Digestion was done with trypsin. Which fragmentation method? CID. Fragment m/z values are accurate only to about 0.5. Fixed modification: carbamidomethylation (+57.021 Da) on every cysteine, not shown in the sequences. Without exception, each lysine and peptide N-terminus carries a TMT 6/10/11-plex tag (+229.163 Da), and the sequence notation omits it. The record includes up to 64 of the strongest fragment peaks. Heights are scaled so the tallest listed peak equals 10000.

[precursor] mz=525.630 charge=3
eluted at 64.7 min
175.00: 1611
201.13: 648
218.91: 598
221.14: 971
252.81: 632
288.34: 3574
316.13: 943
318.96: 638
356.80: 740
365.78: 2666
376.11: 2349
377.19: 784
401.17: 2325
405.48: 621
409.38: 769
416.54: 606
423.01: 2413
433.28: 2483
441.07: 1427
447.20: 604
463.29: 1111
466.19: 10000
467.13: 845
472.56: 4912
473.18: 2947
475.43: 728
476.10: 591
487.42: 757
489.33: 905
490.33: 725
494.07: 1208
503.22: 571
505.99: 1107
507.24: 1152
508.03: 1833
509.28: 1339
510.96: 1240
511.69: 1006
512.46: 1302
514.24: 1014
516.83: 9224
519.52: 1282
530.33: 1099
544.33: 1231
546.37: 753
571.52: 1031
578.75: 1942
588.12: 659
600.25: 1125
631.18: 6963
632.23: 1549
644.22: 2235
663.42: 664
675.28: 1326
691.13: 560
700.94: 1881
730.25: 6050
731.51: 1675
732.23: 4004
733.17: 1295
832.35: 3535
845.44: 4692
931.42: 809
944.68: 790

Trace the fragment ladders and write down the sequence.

Taking the precursor at m/z 525.630 with its charge of 3+, we get a neutral mass of 1573.868 Da.

The y ladder begins at 19.018 (water plus a proton) and is read from the C-terminus:
y1 175.00: +155.98 = R
y2 288.34: +113.34 = L/I
y3 401.17: +112.83 = L/I
y4 530.33: +129.16 = E
y5 631.18: +100.85 = T
y6 730.25: +99.07 = V
The gap from the last y ion to the whole peptide (MH+) is 844.63, which corresponds to an unassigned stretch

The b series is read from the N-terminus and starts from a proton (1.007):
b(n) 675.28: +674.27 = an unassigned stretch
b(n) 732.23: +56.95 = G
b(n) 845.44: +113.21 = L/I

These steps get as far as [674.27 Da]GLVTELLR, leaving the gaps open. Each L may be isoleucine.

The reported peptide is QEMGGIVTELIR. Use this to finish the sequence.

674.27: (+229.16)-QEMG, 674.326 by calculation
Calculated mass 1573.870 Da; observed 1573.868 Da.

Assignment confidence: 0.99
Peak identities: 175.00 = y1 | 201.13 = y3++ | 288.34 = y2 | 316.13 = y5++ | 356.80 = y6-H2O++ | 365.78 = y6++ | 401.17 = y3 | 423.01 = b6++ | 472.56 = b7++ | 514.24 = b8-H2O++ | 530.33 = y4 | 578.75 = b9-H2O++ | 600.25 = b3-H2O or y11-H2O++ | 631.18 = y5 | 632.23 = y5 isotope | 644.22 = b10++ | 675.28 = b4 | 700.94 = b11++ | 730.25 = y6 | 732.23 = b5 | 733.17 = b5 isotope | 845.44 = b6